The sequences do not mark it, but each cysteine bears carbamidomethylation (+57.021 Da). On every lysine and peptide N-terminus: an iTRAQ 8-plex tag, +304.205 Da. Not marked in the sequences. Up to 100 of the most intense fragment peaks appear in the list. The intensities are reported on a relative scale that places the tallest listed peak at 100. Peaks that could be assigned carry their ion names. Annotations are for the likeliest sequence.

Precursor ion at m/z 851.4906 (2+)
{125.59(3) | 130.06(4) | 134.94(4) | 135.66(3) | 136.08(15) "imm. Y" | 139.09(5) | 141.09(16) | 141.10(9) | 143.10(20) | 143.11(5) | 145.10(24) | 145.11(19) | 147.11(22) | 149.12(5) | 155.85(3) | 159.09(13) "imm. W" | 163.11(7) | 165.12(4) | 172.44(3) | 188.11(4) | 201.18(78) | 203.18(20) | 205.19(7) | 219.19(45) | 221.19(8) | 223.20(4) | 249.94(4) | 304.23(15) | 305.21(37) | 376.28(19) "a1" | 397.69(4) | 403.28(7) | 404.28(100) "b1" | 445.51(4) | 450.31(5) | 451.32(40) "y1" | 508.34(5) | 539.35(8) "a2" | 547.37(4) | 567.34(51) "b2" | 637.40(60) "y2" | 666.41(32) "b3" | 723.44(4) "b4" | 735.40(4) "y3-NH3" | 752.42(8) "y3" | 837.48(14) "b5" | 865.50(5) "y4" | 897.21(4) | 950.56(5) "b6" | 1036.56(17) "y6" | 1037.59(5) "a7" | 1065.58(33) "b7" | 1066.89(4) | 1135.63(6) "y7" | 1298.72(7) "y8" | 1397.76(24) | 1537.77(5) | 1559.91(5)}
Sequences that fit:
1) VYVGNLDWK (toss-up, 50%)
2) VYVGNIDWK (toss-up, 50%)
Leucine and isoleucine cannot be told apart here.

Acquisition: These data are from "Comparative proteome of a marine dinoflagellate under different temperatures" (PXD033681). The sample was taken from Prorocentrum donghaiense. Recorded for this sample: material: cells; medium: K medium in filtered seawater (30 psu); itraq mix: 19, 22, 25 and 28 °C, two biological replicates each. Peptides were generated by digestion with trypsin. Fragmentation by HCD; spectra measured on Q Exactive.